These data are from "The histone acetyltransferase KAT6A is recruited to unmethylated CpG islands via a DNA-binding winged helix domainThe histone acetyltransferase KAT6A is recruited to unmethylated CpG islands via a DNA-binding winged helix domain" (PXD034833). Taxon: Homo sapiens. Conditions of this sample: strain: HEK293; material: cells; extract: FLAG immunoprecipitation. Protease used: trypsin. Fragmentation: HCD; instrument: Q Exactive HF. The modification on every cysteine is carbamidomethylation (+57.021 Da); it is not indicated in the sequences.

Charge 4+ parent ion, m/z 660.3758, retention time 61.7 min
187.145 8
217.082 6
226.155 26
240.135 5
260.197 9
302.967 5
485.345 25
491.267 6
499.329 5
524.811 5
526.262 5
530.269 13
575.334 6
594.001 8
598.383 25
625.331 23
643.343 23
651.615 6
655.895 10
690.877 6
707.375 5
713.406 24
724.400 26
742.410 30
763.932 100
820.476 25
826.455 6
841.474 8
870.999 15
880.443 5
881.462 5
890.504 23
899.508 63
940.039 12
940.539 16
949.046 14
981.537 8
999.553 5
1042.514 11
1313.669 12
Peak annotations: 260.20 y2 | 485.35 y4 | 598.38 y10 2+ | 655.90 y11 2+ | 713.41 y12 2+ | 763.93 y13 2+ | 820.48 y14 2+ | 871.00 y15 2+ | 899.51 y16 2+ | 949.05 y17 2+ | 643.34 b6 | 742.41 b7 | 841.47 b8 | 999.55 b10 | 890.50 y16-H2O 2+ | 940.04 y17-H2O 2+ | 940.54 y17-NH3 2+ | 526.26 b5-H2O | 625.33 b6-H2O | 724.40 b7-H2O | 981.54 b10-H2O | 217.08 int. TD | 226.16 int. PK
First choice: ENKTAVVVGTITDDVRVQEVPKLK [probable]
Modified residues: none | Molecular formula: C115H200N32O38 | Monoisotopic mass: 2637.4701 Da | Precursor error: +1.5 ppm | Backbone bonds with an ion: 11 of 23 | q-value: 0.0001 | From protein: Large ribosomal subunit protein eL18 (RPL18, Q07020) | Protein's organism: Homo sapiens | Order taken from the database: E1-V6, V15-V20, P21-K22, L23-K24